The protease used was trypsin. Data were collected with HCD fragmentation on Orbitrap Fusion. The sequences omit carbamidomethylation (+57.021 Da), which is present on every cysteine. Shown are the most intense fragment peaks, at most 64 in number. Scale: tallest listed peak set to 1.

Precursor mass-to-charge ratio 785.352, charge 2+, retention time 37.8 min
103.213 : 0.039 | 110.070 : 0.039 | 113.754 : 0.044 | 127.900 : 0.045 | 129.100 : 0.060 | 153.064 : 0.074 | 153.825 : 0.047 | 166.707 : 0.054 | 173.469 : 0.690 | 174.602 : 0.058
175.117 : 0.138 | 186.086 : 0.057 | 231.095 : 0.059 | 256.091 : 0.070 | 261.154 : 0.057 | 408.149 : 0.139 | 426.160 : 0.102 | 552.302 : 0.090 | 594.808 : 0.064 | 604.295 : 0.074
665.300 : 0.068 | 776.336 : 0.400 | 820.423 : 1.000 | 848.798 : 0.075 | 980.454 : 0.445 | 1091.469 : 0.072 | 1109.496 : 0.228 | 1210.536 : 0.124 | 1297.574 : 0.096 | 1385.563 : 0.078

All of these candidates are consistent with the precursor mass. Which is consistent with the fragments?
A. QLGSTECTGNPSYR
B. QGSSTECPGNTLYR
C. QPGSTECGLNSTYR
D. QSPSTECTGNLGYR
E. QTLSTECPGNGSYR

Option: B; peptide: QGSSTECPGNTLYR. Matches (b and y ions) = 2 for A, 7 for B, 1 for C, 1 for D and 1 for E.

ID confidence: 0.99
Peak annotations: y1 = 175.12; b2 = 186.09; internal TE = 231.10; b3-NH3 = 256.09; precursor-H2O²⁺ = 776.34; y7 = 820.42; y8 = 980.45; y9 = 1109.50; y10 = 1210.54; y11 = 1297.57